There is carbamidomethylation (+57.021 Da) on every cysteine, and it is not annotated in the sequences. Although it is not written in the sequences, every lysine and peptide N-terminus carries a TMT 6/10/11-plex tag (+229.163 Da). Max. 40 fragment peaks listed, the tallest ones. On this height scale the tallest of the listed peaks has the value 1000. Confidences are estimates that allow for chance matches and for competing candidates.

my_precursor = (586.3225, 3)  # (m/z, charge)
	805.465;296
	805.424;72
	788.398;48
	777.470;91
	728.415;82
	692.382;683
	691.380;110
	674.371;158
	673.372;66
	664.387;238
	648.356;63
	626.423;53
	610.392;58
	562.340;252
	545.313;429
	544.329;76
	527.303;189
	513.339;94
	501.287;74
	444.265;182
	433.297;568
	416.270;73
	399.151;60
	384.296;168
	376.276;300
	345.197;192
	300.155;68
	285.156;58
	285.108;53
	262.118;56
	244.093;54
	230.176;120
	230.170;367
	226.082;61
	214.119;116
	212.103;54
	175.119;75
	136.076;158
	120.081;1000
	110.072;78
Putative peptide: DVTFLFNEEGK [99%]
Calculated monoisotopic mass: 1755.9449 Da | Mass error: +0.4 ppm | Intensity explained: 80% | Cleavages seen: 10 of 10 | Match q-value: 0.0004 | Protein: E3 ubiquitin-protein ligase UBR4 (UBR4, Q5T4S7) | Position in protein: 2048-2058 | Order not shown by the fragments: none
Ions assigned: 120.081: immonium F | 226.082: NE-H2O internal | 230.170: intact tag | 244.093: NE internal | 262.118: FN internal | 345.197: b1 | 376.276: y1 | 416.270: a2 | 433.297: y2 | 444.265: b2 | 527.303: b3-H2O | 544.329: y3-H2O | 545.313: b3 | 562.340: y3 | 664.387: a4 | 673.372: y4-H2O | 674.371: b4-H2O | 691.380: y4 | 692.382: b4 | 777.470: a5 | 788.398: y5-NH3 | 805.424: y5 | 805.465: b5

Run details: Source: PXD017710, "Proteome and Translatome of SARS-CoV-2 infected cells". Source species: Homo sapiens. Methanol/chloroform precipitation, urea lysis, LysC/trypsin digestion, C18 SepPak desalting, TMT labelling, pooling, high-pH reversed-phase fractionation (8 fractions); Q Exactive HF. Recorded for this sample: run type: fraction series; material: cells; fraction: 4. Protein digestion was performed with trypsin. Acquisition details: instrument Q Exactive HF, fragmentation HCD.